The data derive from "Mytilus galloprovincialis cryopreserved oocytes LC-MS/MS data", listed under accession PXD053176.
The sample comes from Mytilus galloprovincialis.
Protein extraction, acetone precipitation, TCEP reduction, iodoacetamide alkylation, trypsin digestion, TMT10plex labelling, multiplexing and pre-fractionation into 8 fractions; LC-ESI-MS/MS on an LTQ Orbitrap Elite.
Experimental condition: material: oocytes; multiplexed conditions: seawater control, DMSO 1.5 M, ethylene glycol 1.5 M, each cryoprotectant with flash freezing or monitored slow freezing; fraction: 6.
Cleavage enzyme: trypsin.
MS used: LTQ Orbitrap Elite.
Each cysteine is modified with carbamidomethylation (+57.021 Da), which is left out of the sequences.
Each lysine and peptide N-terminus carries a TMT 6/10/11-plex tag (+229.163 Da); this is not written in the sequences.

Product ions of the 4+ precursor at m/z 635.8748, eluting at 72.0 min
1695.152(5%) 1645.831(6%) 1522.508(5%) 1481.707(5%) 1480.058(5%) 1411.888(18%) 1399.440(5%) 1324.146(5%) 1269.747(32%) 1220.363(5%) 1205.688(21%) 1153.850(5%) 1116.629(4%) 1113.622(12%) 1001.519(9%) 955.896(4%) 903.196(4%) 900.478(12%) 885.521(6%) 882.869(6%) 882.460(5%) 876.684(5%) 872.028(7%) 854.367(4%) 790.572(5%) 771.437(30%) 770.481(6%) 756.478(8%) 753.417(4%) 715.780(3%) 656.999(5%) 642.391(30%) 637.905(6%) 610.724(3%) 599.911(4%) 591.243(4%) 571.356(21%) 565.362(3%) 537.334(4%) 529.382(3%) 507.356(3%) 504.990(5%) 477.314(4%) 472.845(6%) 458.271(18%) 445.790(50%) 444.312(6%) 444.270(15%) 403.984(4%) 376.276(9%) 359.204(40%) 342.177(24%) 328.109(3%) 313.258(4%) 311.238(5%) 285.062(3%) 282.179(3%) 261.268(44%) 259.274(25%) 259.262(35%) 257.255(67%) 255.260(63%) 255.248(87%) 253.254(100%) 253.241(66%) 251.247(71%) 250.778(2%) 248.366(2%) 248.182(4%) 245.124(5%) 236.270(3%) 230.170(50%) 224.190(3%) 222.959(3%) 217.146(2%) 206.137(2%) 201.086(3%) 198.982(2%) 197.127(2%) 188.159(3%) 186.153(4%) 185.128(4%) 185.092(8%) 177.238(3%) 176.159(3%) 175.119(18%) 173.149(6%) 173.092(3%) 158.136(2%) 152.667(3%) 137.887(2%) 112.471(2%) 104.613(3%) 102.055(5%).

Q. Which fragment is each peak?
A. 175.119 y1; 359.204 y3; 458.271 y4; 571.356 y5; 642.391 y6; 771.437 y7; 900.478 y8; 1001.519 y9; 472.845 b2^2; 1411.888 b8; 770.481 b9^2; 885.521 b11^2; 245.124 y2-17; 342.177 y3-17; 753.417 y7-18; 882.460 y8-18; 102.055 imm(E); 230.170 whole tag

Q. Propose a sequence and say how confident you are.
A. KKPGQAGGQTEEALVPSR
Estimated confidence: 99%

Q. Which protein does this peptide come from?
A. Tyrosine--tRNA ligase (MGAL_10B057028, A0A8B6CQ86), residues 352 to 369.

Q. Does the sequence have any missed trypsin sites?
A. Yes, 1: after K1.

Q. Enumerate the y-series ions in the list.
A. y1, y3, y4, y5, y6, y7, y8 and y9.